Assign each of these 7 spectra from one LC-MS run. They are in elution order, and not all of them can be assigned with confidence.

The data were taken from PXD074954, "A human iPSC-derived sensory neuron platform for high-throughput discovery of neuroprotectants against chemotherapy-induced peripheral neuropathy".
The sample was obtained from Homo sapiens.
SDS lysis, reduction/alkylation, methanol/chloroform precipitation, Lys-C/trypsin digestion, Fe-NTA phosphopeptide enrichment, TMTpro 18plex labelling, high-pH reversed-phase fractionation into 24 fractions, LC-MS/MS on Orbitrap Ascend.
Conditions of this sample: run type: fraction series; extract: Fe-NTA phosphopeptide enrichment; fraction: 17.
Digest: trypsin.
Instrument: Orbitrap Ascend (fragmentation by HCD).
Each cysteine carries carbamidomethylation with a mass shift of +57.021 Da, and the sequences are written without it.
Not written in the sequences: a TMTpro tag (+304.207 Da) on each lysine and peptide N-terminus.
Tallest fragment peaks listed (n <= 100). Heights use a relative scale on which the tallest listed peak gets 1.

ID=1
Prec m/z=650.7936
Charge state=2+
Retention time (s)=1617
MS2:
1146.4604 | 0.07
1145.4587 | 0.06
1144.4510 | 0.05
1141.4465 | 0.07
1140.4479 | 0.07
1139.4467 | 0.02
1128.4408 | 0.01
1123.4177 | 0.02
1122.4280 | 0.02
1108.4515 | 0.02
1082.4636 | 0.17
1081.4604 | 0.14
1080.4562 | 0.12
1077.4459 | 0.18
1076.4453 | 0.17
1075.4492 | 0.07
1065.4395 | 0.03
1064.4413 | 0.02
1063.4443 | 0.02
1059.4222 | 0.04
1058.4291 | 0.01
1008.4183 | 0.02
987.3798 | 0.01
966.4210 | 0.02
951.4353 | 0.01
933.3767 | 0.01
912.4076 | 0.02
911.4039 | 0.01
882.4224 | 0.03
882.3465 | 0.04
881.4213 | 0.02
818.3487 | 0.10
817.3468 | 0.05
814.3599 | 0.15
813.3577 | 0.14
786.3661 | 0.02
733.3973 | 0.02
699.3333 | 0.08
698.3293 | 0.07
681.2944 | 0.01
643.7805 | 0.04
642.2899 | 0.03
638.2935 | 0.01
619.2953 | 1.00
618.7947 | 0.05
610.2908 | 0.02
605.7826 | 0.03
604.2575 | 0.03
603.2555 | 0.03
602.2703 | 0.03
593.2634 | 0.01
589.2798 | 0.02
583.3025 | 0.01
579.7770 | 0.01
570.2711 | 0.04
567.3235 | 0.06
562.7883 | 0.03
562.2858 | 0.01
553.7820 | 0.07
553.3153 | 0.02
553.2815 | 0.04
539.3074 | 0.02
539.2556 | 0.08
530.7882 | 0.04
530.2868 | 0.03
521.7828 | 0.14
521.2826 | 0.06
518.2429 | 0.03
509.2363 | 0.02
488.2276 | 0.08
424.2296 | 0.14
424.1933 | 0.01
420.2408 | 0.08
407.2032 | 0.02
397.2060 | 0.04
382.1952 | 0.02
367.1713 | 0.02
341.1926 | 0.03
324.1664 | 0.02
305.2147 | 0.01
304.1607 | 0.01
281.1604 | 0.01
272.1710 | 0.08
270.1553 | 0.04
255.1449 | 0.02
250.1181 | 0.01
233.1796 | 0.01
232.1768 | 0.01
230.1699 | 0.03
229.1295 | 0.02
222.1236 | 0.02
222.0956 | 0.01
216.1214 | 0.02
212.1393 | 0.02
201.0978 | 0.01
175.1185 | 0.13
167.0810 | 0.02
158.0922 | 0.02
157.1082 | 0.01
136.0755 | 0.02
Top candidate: DYDDM(+15.99)S(-18.01)PR
How sure: 40%
Alternatives: none close
Peak assignments:
* 175.1185 = y1+
* 272.1710 = y2+
* 341.1926 = y3+
* 488.2276 = y4+
* 603.2555 = y5+
* 420.2408 = b1+
* 583.3025 = b2+
* 698.3293 = b3+
* 813.3577 = b4+
* 157.1082 = y1-H2O+
* 158.0922 = y1-NH3+
* 255.1449 = y2-NH3+
* 324.1664 = y3-NH3+
* 424.2296 = y4-CH4SO+
* 539.2556 = y5-CH4SO+
* 817.3468 = y7-CH4SO+
* 1108.4515 = b7-H2O+
* 618.7947 = p-CH4SO++
* 136.0755 = Imm-Y
* 305.2147 = cleaved tag

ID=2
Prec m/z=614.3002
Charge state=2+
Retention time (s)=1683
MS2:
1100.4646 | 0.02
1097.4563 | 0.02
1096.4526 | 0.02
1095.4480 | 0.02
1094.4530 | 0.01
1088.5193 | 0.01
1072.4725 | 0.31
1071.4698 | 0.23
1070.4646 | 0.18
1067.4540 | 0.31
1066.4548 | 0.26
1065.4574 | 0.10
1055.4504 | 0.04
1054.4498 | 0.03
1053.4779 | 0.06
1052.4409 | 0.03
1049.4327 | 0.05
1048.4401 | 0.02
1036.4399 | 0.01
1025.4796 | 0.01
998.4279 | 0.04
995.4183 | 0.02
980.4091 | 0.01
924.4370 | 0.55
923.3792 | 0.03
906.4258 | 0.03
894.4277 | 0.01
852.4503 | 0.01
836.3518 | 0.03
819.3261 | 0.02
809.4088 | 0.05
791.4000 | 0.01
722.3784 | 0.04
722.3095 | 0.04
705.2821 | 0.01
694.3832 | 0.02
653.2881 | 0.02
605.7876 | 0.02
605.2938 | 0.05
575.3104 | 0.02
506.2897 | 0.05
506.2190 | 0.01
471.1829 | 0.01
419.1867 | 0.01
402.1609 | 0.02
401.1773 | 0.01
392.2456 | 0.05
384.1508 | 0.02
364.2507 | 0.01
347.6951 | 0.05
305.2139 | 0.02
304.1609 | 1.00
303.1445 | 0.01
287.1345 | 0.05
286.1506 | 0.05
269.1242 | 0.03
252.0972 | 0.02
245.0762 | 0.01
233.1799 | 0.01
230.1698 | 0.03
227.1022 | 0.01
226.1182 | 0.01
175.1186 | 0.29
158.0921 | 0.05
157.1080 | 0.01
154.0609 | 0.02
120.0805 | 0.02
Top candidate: SNS(-18.01)FSDER
How sure: 90%
Alternatives: none close
Calculated monoisotopic mass: 1226.5852 Da | Error: +0.5 ppm | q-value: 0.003 | Order not fixed by the main ion series: none
Peak assignments:
* 175.1186 = y1+
* 304.1609 = y2+
* 419.1867 = y3+
* 506.2190 = y4+
* 653.2881 = y5+
* 722.3095 = y6+
* 836.3518 = y7+
* 392.2456 = b1+
* 506.2897 = b2+
* 575.3104 = b3+
* 722.3784 = b4+
* 809.4088 = b5+
* 924.4370 = b6+
* 1053.4779 = b7+
* 157.1080 = y1-H2O+
* 158.0921 = y1-NH3+
* 286.1506 = y2-H2O+
* 287.1345 = y2-NH3+
* 401.1773 = y3-H2O+
* 402.1609 = y3-NH3+
* 705.2821 = y6-NH3+
* 819.3261 = y7-NH3+
* 791.4000 = b5-H2O+
* 906.4258 = b6-H2O+
* 364.2507 = a1+
* 694.3832 = a4+
* 1025.4796 = a7+
* 605.2938 = p-H2O++
* 605.7876 = p-NH3++
* 245.0762 = int. DE
* 120.0805 = Imm-F
* 305.2139 = cleaved tag

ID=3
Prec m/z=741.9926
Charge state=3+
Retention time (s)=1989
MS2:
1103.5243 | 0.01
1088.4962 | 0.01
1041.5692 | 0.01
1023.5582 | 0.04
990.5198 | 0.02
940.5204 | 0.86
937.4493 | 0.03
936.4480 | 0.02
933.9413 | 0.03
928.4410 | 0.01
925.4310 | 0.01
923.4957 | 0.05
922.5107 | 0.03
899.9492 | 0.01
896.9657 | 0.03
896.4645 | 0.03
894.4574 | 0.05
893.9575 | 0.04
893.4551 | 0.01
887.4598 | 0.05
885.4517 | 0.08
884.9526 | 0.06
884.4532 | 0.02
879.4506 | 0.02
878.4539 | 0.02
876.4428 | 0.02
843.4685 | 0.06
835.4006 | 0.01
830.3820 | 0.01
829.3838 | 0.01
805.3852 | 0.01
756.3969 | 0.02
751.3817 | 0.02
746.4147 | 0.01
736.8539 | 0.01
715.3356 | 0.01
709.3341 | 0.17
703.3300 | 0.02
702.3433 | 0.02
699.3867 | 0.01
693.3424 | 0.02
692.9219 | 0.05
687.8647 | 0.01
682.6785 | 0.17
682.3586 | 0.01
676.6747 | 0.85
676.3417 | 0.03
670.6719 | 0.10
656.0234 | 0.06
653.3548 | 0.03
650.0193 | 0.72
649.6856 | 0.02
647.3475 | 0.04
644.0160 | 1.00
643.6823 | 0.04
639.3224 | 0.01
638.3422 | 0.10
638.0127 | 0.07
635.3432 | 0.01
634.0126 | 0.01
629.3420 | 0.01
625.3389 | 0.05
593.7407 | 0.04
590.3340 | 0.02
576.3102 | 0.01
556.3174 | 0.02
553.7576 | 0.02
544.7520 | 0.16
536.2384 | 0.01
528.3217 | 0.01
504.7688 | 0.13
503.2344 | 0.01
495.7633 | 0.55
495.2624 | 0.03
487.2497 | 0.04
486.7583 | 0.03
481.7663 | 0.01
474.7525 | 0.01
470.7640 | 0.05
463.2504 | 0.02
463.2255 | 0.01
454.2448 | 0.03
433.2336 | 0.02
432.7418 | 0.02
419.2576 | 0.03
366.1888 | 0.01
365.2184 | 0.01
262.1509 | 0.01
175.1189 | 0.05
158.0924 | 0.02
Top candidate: NHS(+79.97)GS(+79.97)RT(+79.97)PPVALNSSR
How sure: 99%
Alternatives: none close
Calculated monoisotopic mass: 2222.9561 Da | Error: -0.0 ppm | Order not fixed by the main ion series: S3-S5, R6-T7, N13-S14
Peak assignments:
* 175.1189 = y1+
* 262.1509 = y2+
* 463.2255 = y4+
* 576.3102 = y5+
* 647.3475 = y6+
* 746.4147 = y7+
* 843.4685 = y8+
* 940.5204 = y9+
* 470.7640 = y9++
* 639.3224 = y11++
* 419.2576 = b1+
* 556.3174 = b2+
* 158.0924 = y1-NH3+
* 629.3420 = y6-H2O+
* 922.5107 = y9-H2O+
* 923.4957 = y9-NH3+
* 1023.5582 = y10-H3PO4+
* 1103.5243 = y10-H2O+
* 590.3340 = y11-H3PO4++
* 702.3433 = y13-H3PO4++
* 625.3389 = b3-H3PO4+
* 682.3586 = b4-H3PO4+
* 503.2344 = b6-H3PO4++
* 593.7407 = b7-H3PO4++
* 528.3217 = a2+
* 709.3341 = p-H3PO4+++
* 365.2184 = int. PPVA

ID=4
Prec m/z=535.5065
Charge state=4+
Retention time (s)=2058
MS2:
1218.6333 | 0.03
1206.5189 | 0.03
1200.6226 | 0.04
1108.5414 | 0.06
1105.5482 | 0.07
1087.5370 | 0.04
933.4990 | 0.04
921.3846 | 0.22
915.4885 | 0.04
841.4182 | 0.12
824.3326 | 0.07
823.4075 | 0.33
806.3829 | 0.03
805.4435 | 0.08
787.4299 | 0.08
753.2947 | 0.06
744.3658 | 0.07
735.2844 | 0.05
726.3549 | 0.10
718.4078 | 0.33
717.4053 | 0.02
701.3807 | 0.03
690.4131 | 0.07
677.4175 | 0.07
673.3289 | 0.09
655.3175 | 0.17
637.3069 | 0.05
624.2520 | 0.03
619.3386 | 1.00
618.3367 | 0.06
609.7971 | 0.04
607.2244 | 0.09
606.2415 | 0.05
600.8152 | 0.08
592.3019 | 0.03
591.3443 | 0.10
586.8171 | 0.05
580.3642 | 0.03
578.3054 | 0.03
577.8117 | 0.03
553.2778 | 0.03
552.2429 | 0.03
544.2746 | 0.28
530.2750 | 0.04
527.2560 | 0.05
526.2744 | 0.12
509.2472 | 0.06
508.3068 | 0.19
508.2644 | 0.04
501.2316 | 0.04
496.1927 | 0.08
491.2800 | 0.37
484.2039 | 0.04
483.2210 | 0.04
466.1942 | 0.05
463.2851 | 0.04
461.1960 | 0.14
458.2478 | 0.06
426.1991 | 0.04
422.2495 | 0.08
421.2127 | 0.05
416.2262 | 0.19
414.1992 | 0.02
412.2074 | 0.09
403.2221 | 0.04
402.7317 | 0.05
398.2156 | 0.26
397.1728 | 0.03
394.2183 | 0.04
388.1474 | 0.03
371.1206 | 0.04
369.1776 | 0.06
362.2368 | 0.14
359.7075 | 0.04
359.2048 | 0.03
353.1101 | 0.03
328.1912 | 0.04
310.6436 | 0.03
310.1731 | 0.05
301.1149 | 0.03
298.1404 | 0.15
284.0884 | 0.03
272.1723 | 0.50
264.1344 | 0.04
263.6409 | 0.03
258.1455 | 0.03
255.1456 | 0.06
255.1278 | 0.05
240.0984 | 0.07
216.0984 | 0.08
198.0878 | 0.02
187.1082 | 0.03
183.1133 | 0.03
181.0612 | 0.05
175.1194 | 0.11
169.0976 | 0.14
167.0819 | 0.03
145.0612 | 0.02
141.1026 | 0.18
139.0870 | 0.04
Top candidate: GEQVSQN(+0.98)GLPAEQGS(+79.97)PR
How sure: 90%
Alternatives: none close
Calculated monoisotopic mass: 2137.9966 Da | Error: +0.1 ppm | Order not fixed by the main ion series: N7-G8, G14-S15
Peak assignments:
* 175.1194 = y1+
* 272.1723 = y2+
* 496.1927 = y4+
* 624.2520 = y5+
* 753.2947 = y6+
* 824.3326 = y7+
* 921.3846 = y8+
* 461.1960 = y8++
* 1206.5189 = y11+
* 362.2368 = b1+
* 491.2800 = b2+
* 619.3386 = b3+
* 718.4078 = b4+
* 805.4435 = b5+
* 933.4990 = b6+
* 1105.5482 = b8+
* 1218.6333 = b9+
* 255.1456 = y2-NH3+
* 398.2156 = y4-H3PO4+
* 526.2744 = y5-H3PO4+
* 606.2415 = y5-H2O+
* 607.2244 = y5-NH3+
* 263.6409 = y5-H3PO4++
* 655.3175 = y6-H3PO4+
* 735.2844 = y6-H2O+
* 726.3549 = y7-H3PO4+
* 823.4075 = y8-H3PO4+
* 412.2074 = y8-H3PO4++
* 1108.5414 = y11-H3PO4+
* 701.3807 = b4-NH3+
* 787.4299 = b5-H2O+
* 915.4885 = b6-H2O+
* 1087.5370 = b8-H2O+
* 1200.6226 = b9-H2O+
* 463.2851 = a2+
* 591.3443 = a3+
* 690.4131 = a4+
* 141.1026 = int. PA-CO
* 169.0976 = int. PA
* 187.1082 = int. VS
* 198.0878 = int. SQ-H2O
* 216.0984 = int. SQ
* 298.1404 = int. PAE
* 301.1149 = int. QN(+0.98)G
* 388.1474 = int. SQN(+0.98)G
* 414.1992 = int. QN(+0.98)GL
* 426.1991 = int. PAEQ
* 483.2210 = int. PAEQG

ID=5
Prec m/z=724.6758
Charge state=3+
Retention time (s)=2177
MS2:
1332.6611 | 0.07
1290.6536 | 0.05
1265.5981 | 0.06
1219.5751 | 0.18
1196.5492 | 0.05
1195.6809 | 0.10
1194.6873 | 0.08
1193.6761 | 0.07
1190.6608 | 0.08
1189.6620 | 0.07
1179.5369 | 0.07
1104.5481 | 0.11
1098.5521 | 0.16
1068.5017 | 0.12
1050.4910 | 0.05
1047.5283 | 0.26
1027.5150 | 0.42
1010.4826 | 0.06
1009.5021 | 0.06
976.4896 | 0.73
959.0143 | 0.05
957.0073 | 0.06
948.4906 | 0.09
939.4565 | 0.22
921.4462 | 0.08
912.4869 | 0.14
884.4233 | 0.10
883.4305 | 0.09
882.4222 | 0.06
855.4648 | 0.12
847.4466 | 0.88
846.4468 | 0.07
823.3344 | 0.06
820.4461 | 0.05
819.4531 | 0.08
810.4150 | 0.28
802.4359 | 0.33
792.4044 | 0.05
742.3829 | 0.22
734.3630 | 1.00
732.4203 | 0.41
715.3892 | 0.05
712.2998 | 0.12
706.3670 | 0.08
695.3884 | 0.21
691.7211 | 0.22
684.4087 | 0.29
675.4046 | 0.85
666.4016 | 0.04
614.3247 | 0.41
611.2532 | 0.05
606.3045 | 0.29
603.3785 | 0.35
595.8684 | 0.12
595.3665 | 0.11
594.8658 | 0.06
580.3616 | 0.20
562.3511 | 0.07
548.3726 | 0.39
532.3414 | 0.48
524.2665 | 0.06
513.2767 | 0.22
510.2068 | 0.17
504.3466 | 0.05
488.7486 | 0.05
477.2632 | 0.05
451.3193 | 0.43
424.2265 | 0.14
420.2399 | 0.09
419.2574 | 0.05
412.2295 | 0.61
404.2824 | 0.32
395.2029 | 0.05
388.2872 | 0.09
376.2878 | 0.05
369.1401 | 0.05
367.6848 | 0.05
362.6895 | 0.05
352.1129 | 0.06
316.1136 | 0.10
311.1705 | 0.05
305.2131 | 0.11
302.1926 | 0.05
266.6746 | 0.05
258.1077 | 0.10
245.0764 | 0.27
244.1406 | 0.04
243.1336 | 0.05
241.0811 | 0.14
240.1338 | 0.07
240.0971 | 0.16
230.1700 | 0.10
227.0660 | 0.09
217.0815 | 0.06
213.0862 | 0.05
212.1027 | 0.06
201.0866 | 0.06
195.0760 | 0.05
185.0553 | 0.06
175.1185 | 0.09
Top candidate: VQAEDEAN(+0.98)GLQTTPAS(+79.97)R
How sure: 90%
Alternatives: none close
Calculated monoisotopic mass: 2171.0068 Da | Error: -0.6 ppm | Order not fixed by the main ion series: N8-G9, P14-S16
Peak assignments:
* 175.1185 = y1+
* 510.2068 = y4+
* 611.2532 = y5+
* 712.2998 = y6+
* 404.2824 = b1+
* 532.3414 = b2+
* 603.3785 = b3+
* 732.4203 = b4+
* 847.4466 = b5+
* 976.4896 = b6+
* 1047.5283 = b7+
* 1219.5751 = b9+
* 1332.6611 = b10+
* 244.1406 = y2-H3PO4+
* 412.2295 = y4-H3PO4+
* 513.2767 = y5-H3PO4+
* 614.3247 = y6-H3PO4+
* 742.3829 = y7-H3PO4+
* 823.3344 = y7-NH3+
* 855.4648 = y8-H3PO4+
* 912.4869 = y9-H3PO4+
* 1027.5150 = y10-H3PO4+
* 1098.5521 = y11-H3PO4+
* 715.3892 = b4-NH3+
* 376.2878 = a1+
* 504.3466 = a2+
* 819.4531 = a5+
* 948.4906 = a6+
* 201.0866 = int. AE
* 217.0815 = int. ED-CO
* 227.0660 = int. ED-H2O
* 245.0764 = int. ED
* 316.1136 = int. AED
* 305.2131 = cleaved tag

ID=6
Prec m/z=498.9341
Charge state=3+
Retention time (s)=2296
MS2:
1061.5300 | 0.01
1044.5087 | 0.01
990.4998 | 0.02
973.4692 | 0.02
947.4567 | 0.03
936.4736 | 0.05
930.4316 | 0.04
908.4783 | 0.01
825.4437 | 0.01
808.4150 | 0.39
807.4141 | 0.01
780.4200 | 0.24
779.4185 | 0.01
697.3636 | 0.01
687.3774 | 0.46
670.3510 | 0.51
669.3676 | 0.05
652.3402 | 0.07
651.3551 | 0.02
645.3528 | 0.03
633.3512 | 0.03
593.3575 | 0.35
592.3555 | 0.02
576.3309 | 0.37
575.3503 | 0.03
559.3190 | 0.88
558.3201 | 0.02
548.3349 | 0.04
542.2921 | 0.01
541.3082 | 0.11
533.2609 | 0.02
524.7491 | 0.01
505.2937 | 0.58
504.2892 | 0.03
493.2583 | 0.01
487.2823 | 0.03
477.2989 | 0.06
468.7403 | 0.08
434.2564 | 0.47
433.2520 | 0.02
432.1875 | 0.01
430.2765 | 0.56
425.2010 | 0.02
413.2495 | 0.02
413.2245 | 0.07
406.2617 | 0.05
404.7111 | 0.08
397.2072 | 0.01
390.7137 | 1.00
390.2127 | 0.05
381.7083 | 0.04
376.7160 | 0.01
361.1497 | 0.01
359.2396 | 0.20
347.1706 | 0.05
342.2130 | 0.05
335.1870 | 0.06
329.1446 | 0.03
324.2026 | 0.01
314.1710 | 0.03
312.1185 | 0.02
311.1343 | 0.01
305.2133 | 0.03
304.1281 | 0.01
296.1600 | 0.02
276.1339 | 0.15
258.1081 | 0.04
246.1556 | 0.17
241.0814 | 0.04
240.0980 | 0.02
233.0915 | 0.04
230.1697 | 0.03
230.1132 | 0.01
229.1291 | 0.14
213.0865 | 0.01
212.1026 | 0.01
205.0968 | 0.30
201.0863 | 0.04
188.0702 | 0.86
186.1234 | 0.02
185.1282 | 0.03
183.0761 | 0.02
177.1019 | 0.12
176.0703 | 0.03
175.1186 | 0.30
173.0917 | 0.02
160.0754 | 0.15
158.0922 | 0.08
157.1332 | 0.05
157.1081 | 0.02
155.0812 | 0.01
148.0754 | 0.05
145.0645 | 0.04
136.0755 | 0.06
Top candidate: EAAS(-18.01)YQEALAR
How sure: 85%
Alternatives: none close
Calculated monoisotopic mass: 1493.7799 Da | Error: +0.4 ppm | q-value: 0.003 | Order not fixed by the main ion series: none
Peak assignments:
* 175.1186 = y1+
* 246.1556 = y2+
* 359.2396 = y3+
* 430.2765 = y4+
* 559.3190 = y5+
* 687.3774 = y6+
* 990.4998 = y9+
* 1061.5300 = y10+
* 434.2564 = b1+
* 505.2937 = b2+
* 576.3309 = b3+
* 645.3528 = b4+
* 808.4150 = b5+
* 936.4736 = b6+
* 157.1081 = y1-H2O+
* 158.0922 = y1-NH3+
* 229.1291 = y2-NH3+
* 342.2130 = y3-NH3+
* 413.2495 = y4-NH3+
* 541.3082 = y5-H2O+
* 542.2921 = y5-NH3+
* 669.3676 = y6-H2O+
* 670.3510 = y6-NH3+
* 335.1870 = y6-H2O++
* 973.4692 = y9-NH3+
* 1044.5087 = y10-NH3+
* 487.2823 = b2-H2O+
* 558.3201 = b3-H2O+
* 406.2617 = a1+
* 477.2989 = a2+
* 548.3349 = a3+
* 780.4200 = a5+
* 908.4783 = a6+
* 493.2583 = p-NH3+++
* 157.1332 = int. AL-CO
* 173.0917 = int. EA-CO
* 183.0761 = int. EA-H2O
* 185.1282 = int. AL
* 201.0863 = int. EA
* 205.0968 = int. S(-18.01)Y-CO
* 212.1026 = int. AAS(-18.01)
* 230.1132 = int. QE-CO
* 233.0915 = int. S(-18.01)Y
* 240.0980 = int. QE-H2O
* 258.1081 = int. QE
* 296.1600 = int. EAL-H2O
* 304.1281 = int. AS(-18.01)Y
* 311.1343 = int. QEA-H2O
* 314.1710 = int. EAL
* 329.1446 = int. QEA
* 361.1497 = int. S(-18.01)YQ
* 432.1875 = int. AS(-18.01)YQ
* 136.0755 = Imm-Y
* 305.2133 = cleaved tag

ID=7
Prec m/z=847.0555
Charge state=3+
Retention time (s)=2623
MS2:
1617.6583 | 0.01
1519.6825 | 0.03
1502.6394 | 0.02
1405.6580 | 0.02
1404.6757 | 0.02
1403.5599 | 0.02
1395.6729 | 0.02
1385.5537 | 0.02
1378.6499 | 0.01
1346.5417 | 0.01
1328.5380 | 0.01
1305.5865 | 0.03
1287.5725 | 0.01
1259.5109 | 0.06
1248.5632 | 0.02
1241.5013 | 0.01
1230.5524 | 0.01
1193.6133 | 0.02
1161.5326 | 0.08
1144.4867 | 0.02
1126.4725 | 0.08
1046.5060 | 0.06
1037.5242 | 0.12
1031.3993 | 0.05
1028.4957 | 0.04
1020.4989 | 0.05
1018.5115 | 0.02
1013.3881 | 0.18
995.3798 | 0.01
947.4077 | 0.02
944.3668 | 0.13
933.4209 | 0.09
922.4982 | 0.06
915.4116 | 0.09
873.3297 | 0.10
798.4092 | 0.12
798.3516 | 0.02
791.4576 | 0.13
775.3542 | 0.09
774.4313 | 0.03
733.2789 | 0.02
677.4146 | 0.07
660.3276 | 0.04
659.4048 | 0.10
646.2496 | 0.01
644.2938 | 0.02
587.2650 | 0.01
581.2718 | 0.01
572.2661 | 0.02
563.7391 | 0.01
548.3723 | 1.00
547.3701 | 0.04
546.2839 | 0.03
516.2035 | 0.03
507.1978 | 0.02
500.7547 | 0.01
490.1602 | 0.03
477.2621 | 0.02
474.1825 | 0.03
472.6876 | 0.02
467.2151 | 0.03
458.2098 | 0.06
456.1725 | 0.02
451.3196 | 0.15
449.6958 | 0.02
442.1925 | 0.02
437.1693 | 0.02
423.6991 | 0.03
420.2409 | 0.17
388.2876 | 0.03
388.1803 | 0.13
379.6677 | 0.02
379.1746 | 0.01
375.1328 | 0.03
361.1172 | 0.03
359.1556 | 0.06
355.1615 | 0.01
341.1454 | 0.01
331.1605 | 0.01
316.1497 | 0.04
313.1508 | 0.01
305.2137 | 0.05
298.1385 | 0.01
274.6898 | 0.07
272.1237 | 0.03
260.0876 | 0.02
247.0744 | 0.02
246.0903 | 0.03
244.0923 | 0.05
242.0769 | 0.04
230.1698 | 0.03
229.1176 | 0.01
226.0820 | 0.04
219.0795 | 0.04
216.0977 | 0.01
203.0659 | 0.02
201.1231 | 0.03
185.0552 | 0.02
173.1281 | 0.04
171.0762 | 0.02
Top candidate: N(+0.98)GS(+79.97)NDASLDSGVDMNEPK
How sure: 90%
Alternatives: none close
Calculated monoisotopic mass: 2538.1442 Da | Error: +0.2 ppm | Order not fixed by the main ion series: S3-D5
Peak assignments:
* 451.3196 = y1+
* 548.3723 = y2+
* 274.6898 = y2++
* 677.4146 = y3+
* 791.4576 = y4+
* 922.4982 = y5+
* 1037.5242 = y6+
* 1193.6133 = y8+
* 1395.6729 = y10+
* 420.2409 = b1+
* 477.2621 = b2+
* 873.3297 = b5+
* 944.3668 = b6+
* 1031.3993 = b7+
* 1144.4867 = b8+
* 1259.5109 = b9+
* 1346.5417 = b10+
* 1403.5599 = b11+
* 1502.6394 = b12+
* 1617.6583 = b13+
* 659.4048 = y3-H2O+
* 774.4313 = y4-NH3+
* 1020.4989 = y6-NH3+
* 1378.6499 = y10-NH3+
* 546.2839 = b3-H3PO4+
* 660.3276 = b4-H3PO4+
* 775.3542 = b5-H3PO4+
* 933.4209 = b7-H3PO4+
* 1013.3881 = b7-H2O+
* 1046.5060 = b8-H3PO4+
* 1126.4725 = b8-H2O+
* 1161.5326 = b9-H3PO4+
* 1241.5013 = b9-H2O+
* 1248.5632 = b10-H3PO4+
* 1328.5380 = b10-H2O+
* 1305.5865 = b11-H3PO4+
* 1385.5537 = b11-H2O+
* 1519.6825 = b13-H3PO4+
* 173.1281 = int. SL-CO
* 185.0552 = int. DS-H2O
* 201.1231 = int. SL
* 203.0659 = int. DS
* 216.0977 = int. NE-CO
* 219.0795 = int. DM-CO
* 226.0820 = int. NE-H2O
* 229.1176 = int. LD
* 242.0769 = int. DSG-H2O
* 244.0923 = int. NE
* 246.0903 = int. MN
* 247.0744 = int. DM
* 260.0876 = int. DSG
* 272.1237 = int. GVD
* 298.1385 = int. SLD-H2O
* 316.1497 = int. SLD
* 341.1454 = int. NEP
* 359.1556 = int. DSGV
* 361.1172 = int. DMN
* 375.1328 = int. MNE
* 490.1602 = int. DMNE
* 305.2137 = cleaved tag